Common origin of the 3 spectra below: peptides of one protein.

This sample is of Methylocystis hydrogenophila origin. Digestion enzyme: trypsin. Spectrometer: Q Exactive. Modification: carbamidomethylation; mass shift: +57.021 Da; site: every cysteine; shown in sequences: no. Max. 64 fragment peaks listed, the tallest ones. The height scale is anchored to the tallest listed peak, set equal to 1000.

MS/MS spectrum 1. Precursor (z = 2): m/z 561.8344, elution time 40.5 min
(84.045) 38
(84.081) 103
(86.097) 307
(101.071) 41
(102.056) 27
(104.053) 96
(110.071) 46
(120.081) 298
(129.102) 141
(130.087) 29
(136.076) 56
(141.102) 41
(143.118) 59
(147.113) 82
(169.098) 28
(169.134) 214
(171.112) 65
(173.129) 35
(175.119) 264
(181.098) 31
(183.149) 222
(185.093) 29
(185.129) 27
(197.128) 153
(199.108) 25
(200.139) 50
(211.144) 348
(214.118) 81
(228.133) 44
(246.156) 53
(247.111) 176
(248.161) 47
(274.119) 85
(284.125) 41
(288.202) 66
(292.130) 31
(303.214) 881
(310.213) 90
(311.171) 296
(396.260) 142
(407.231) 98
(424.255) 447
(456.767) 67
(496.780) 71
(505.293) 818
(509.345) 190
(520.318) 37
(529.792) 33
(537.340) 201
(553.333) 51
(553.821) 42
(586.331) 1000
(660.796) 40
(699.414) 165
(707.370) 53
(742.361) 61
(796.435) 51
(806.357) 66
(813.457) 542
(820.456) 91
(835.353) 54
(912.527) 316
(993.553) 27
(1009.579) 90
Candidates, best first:
- LPVNIPADKR [0.99]
Ions assigned:
y1: 175.119
y2: 303.214
y5: 586.331
y6: 699.414
y7: 813.457
y7 2+: 407.231
y8: 912.527
y8 2+: 456.767
y9: 1009.579
y9 2+: 505.293
b2: 211.144
b3: 310.213
b4: 424.255
b5: 537.340
b8: 820.456
y7-NH3: 796.435
y9-NH3 2+: 496.780
b5-NH3: 520.318
a2: 183.149
a4: 396.260
a5: 509.345
int. PA-CO: 141.102
int. PA: 169.098
int. PV-CO: 169.134
int. PV: 197.128
int. NI-CO: 200.139
int. VN: 214.118
int. NI: 228.133
int. PAD: 284.125
int. PVN: 311.171
immonium K-NH3: 84.081
immonium L/I: 86.097

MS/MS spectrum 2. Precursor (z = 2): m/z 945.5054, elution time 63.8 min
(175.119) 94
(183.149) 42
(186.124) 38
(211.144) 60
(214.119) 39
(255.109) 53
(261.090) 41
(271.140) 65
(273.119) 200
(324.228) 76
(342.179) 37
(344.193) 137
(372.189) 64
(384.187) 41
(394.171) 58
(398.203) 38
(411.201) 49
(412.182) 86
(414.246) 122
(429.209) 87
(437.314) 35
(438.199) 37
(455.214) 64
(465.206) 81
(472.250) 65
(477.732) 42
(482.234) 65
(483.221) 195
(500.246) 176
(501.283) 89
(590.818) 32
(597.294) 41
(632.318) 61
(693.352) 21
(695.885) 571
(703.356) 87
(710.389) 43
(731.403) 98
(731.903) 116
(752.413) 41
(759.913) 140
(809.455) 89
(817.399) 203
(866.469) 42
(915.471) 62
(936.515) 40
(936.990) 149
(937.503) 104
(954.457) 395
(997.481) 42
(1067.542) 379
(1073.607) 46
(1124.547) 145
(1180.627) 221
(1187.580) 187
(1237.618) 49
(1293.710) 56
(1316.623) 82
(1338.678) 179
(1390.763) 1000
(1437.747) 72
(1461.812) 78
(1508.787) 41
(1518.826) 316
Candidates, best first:
- ASNVGAPIILHNAMSPAAR [0.99]
Ions assigned:
y1: 175.119
y4: 414.246
y5: 501.283
y6: 632.318
y7: 703.356
y8: 817.399
y9: 954.457
y9 2+: 477.732
y10: 1067.542
y11: 1180.627
y11 2+: 590.818
y12: 1293.710
y13: 1390.763
y13 2+: 695.885
y14: 1461.812
y14 2+: 731.403
y15: 1518.826
y15 2+: 759.913
y16 2+: 809.455
y17 2+: 866.469
b3: 273.119
b4: 372.189
b5: 429.209
b6: 500.246
b7: 597.294
b8: 710.389
b11: 1073.607
b3-H2O: 255.109
b5-H2O: 411.201
b5-NH3: 412.182
b6-H2O: 482.234
b6-NH3: 483.221
b8-NH3: 693.352
a4: 344.193
a6: 472.250
p-NH3 2+: 936.990
int. PI-CO: 183.149
int. NV-CO: 186.124
int. PI: 211.144
int. NV: 214.119
int. NVG: 271.140
int. PII: 324.228
int. NVGA: 342.179
int. PIIL: 437.314
y14 2+ isotope: 731.903

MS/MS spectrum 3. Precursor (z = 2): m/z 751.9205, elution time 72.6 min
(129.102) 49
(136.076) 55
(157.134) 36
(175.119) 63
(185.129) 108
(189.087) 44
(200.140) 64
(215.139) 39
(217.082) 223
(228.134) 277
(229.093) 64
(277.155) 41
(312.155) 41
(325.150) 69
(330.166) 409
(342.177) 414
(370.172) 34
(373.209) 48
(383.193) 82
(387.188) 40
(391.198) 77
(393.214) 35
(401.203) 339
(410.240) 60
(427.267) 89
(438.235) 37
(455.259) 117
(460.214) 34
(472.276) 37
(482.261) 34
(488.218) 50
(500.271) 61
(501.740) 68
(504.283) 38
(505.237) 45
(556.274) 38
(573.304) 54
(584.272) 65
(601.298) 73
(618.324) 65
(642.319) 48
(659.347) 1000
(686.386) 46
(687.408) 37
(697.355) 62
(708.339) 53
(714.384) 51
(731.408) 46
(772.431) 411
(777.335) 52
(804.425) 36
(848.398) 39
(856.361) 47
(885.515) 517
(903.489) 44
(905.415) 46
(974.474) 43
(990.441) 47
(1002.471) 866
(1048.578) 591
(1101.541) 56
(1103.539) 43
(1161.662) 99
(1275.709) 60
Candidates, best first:
- LNNLYLLPASQTR [0.99]
Ions assigned:
y1: 175.119
y6: 659.347
y7: 772.431
y8: 885.515
y9: 1048.578
y10: 1161.662
y11: 1275.709
b2: 228.134
b3: 342.177
b4: 455.259
b5: 618.324
b6: 731.408
y6-NH3: 642.319
b3-NH3: 325.150
b4-NH3: 438.235
b5-NH3: 601.298
b6-NH3: 714.384
a2: 200.140
a4: 427.267
int. NN: 229.093
int. LY: 277.155
int. NLY: 391.198
int. NLYL: 504.283
int. NNLY: 505.237
immonium Y: 136.076

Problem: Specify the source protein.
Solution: Septum site-determining protein MinD (minD, A0A3G8M882, Methylocystis rosea).

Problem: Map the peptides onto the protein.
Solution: LNNLYLLPASQTR (80-92), ASNVGAPIILHNAMSPAAR (218-236), LPVNIPADKR (250-259).

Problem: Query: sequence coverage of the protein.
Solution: Covered: 42 of 271 residues = 15%.